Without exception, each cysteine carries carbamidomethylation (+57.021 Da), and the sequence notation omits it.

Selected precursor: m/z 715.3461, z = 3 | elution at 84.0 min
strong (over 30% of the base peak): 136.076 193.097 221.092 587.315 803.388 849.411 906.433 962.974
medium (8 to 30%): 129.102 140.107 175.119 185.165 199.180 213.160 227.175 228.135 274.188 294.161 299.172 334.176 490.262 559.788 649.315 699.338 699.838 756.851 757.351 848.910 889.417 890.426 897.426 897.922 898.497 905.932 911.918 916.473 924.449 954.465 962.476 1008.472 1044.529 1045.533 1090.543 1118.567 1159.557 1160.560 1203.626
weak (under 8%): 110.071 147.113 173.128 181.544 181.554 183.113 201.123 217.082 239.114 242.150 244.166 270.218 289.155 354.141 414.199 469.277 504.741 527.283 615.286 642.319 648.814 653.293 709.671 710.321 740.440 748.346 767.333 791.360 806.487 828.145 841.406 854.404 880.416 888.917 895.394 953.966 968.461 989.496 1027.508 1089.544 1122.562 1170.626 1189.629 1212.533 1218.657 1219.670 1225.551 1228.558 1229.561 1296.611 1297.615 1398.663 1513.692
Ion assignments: 175.119 -> y1 +R | 274.188 -> y2 +V | 490.262 -> y4 +SE | 587.315 -> y5 +P | 294.161 -> y5 2+ | 803.388 -> y7 +SE | 916.473 -> y8 +L | 1044.529 -> y9 +Q | 1159.557 -> y10 +D | 1296.611 -> y11 +H | 648.814 -> y11 2+ | 699.338 -> y12 2+ +T | 756.851 -> y13 2+ +D | 848.910 -> y14 2+ +K[+56.0262] | 905.932 -> y15 2+ +N | 962.476 -> y16 2+ +L | 221.092 -> b2 +GY | 334.176 -> b3 +L | 1228.558 -> b10 | 1027.508 -> y9-NH3 | 897.426 -> y15-NH3 2+ | 953.966 -> y16-NH3 2+ | 193.097 -> a2 | 709.671 -> p-NH3 3+ | 173.128 -> internal LS-CO | 183.113 -> internal LS-H2O | 201.123 -> internal LS | 217.082 -> internal DT | 228.135 -> internal LN | 239.114 -> internal TH | 242.150 -> internal QL | 299.172 -> internal NK[+56.0262] | 354.141 -> internal DTH | 414.199 -> internal NK[+56.0262]D | 527.283 -> internal LNK[+56.0262]D | 110.071 -> H immonium | 136.076 -> Y immonium | 699.838 -> y12 2+ isotope | 757.351 -> y13 2+ isotope | 954.465 -> y16-NH3 2+ isotope | 1045.533 -> y9 isotope | 1160.560 -> y10 isotope | 1297.615 -> y11 isotope
First choice: GYLNK[+56.0262]DTHDQLSEPSEVR
How sure: 0.90
Other contenders: n/a
Molecular formula: C91H142N26O34 | Error: -0.8 ppm | Explained intensity: 56% | Cleavages seen: 14 of 17 | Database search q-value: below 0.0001 | From protein: Plectin (PLEC, Q15149) | Order not fixed by the main ion series: G1-Y2, S12-E13, S15-E16

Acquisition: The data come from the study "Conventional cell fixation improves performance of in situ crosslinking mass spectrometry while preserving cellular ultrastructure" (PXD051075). Species listed for the study: Escherichia coli and Homo sapiens. Protein cleavage by trypsin. Which instrument and fragmentation? Orbitrap Eclipse and HCD.